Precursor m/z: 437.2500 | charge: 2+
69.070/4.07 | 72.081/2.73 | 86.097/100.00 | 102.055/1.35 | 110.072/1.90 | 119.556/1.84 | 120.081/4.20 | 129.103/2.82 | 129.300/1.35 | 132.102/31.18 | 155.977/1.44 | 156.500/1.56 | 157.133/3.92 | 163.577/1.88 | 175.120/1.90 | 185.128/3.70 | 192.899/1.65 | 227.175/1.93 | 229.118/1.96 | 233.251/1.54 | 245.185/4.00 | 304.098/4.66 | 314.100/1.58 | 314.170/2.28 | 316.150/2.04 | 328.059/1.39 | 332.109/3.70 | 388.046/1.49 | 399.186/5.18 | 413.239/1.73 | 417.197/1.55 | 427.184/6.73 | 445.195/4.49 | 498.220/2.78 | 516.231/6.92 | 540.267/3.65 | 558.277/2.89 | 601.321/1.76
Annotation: 132.102 (y1+), 245.185 (y2+), 332.109 (b3+), 445.195 (b4+), 558.277 (b5+), 227.175 (y2-H2O+), 314.100 (b3-H2O+), 427.184 (b4-H2O+), 540.267 (b5-H2O+), 102.055 (a1+), 417.197 (a4+), 157.133 (int(LA-CO)), 185.128 (int(LA)), 229.118 (int(DI)), 316.150 (int(SDI)), 413.239 (int(DILA)), 86.097 (Imm-L/I)
Peptide call: ESDILAII (98%)
Modified residues: none
Molecular formula: C39H68N8O14
Calculated mass: 872.4855 Da
Precursor mass error: -0.1 ppm
Explained intensity: 76%
Bonds covered: 5 of 7

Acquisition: Sample from Maribacter sp. MAR_2009_72. The protease used was trypsin. Fragment spectra were generated by HCD and measured on Q Exactive HF.